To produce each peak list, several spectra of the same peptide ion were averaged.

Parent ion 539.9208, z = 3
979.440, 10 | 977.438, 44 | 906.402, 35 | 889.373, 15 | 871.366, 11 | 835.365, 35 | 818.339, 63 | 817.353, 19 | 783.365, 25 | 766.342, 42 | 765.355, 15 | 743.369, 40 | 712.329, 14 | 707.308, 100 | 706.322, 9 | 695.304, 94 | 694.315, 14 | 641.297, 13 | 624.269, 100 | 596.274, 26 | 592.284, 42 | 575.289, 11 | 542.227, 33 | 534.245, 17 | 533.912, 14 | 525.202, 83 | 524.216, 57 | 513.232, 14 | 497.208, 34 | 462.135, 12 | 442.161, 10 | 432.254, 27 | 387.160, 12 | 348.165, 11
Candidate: QEFHVAAQN[Deamidated]C[Carbamidomethyl]WVK
Est. probability: 98%
Lower-ranked matches: -
PTMs: deamidation on N9 and carbamidomethylation on C10
Elemental formula: C72H104N20O21S
Intensity explained: 84%
Cleavages seen: 7 of 12
Source protein: Triosephosphate isomerase, cytosolic (P12863)
Residues: 58-70
Taxon: Zea mays
Ion assignments:
979.440, 10 unassigned | 977.438, 44 y8 | 906.402, 35 y7 | 889.373, 15 y7-NH3 | 871.366, 11 unassigned | 835.365, 35 y6 | 818.339, 63 y6-NH3 | 817.353, 19 unassigned | 783.365, 25 b7 | 766.342, 42 b7-NH3 | 765.355, 15 b7-H2O | 743.369, 40 unassigned | 712.329, 14 b6 | 707.308, 100 y5 | 706.322, 9 unassigned | 695.304, 94 b6-NH3 | 694.315, 14 b6-H2O | 641.297, 13 b5 | 624.269, 100 b5-NH3 | 596.274, 26 unassigned | 592.284, 42 y4 | 575.289, 11 unassigned | 542.227, 33 b4 | 534.245, 17 precursor-H2O^3+ iso1 | 533.912, 14 precursor-H2O^3+ | 525.202, 83 b4-NH3 | 524.216, 57 b4-H2O | 513.232, 14 int. EFHV | 497.208, 34 unassigned | 462.135, 12 int. N[Deamidated]C[Carbamidomethyl]W | 442.161, 10 unassigned | 432.254, 27 y3 | 387.160, 12 b3-H2O | 348.165, 11 unassigned

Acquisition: The sample under study is from Zea mays. Fragmented by CID.